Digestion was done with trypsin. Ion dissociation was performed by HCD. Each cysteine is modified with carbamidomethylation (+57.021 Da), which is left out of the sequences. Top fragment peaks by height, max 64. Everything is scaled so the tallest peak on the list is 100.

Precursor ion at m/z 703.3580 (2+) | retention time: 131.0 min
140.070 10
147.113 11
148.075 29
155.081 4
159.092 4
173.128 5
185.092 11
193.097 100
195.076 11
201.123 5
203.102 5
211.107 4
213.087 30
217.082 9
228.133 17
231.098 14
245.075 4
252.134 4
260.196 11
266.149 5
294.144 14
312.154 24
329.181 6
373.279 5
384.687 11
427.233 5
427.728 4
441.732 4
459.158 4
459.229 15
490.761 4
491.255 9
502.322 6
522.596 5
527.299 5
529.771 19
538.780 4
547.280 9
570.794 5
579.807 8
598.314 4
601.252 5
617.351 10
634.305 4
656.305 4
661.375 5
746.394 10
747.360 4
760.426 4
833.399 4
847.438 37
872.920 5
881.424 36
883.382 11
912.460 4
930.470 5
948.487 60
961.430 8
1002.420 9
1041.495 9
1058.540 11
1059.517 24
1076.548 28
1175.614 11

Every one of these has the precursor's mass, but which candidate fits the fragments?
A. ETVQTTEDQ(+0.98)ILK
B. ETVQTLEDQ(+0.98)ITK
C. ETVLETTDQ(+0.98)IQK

A = ETVQTTEDQ(+0.98)ILK. Counting the matched b and y ions gives 12 for A, 7 for B and 5 for C.

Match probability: 99%
Ions assigned:
147.113  y1+
173.128  internal TV-CO
201.123  internal TV
203.102  a2+
213.087  b2-H2O+
217.082  internal ED-CO
228.133  internal VQ
231.098  b2+
245.075  internal ED
260.196  y2+
312.154  b3-H2O+
329.181  internal TVQ
373.279  y3+
502.322  y4+
529.771  y9-H2O++
538.780  y9++
617.351  y5+
746.394  y6+
847.438  y7+
930.470  y8-H2O+
948.487  y8+
1058.540  y9-H2O+
1059.517  y9-NH3+
1076.548  y9+
1175.614  y10+